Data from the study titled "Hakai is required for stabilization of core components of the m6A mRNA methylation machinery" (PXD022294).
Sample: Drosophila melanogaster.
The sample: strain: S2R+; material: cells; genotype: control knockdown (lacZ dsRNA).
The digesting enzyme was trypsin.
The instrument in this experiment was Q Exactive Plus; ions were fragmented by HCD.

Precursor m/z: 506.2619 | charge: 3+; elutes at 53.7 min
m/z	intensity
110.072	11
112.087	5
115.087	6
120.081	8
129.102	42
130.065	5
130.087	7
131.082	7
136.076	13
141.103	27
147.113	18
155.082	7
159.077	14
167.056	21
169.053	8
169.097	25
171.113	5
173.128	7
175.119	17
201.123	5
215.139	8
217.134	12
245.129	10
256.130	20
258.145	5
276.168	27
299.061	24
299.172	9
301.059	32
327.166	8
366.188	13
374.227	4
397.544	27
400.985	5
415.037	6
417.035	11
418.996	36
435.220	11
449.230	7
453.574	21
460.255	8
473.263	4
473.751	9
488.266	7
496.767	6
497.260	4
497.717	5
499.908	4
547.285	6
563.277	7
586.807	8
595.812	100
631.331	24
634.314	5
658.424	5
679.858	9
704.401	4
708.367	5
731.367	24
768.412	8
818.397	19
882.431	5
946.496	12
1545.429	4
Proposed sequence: TGPAPFKSPAQSGGSK (near certain)
Modified residues: none; Chemical formula: C66H105N19O22; Calculated mass: 1515.7682 Da; Mass error: -2.8 ppm; Matched intensity: 59%; Backbone bonds with an ion: 12 of 15; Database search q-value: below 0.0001; Protein: Adenylyl cyclase-associated protein (capt, Q9VPX6); Location: 600-615
Fragment assignments:
120.08  imm F
129.10  y1-H2O
130.09  y1-NH3
131.08  a2
141.10  internal PA-CO
147.11  y1
155.08  internal GP
159.08  b2
169.10  internal PA
217.13  internal PF-CO
245.13  internal PF
256.13  b3
299.17  a4
327.17  b4
366.19  y8(2+)
435.22  y5
453.57  y14(3+)
460.26  internal PFKS
473.75  y10(2+)
547.29  y11(2+)
563.28  y6
586.81  y12-H2O(2+)
595.81  y12(2+)
631.33  y13(2+)
634.31  y7
679.86  y14(2+)
708.37  y15(2+)
731.37  y8
768.41  b8-H2O
818.40  y9
946.50  y10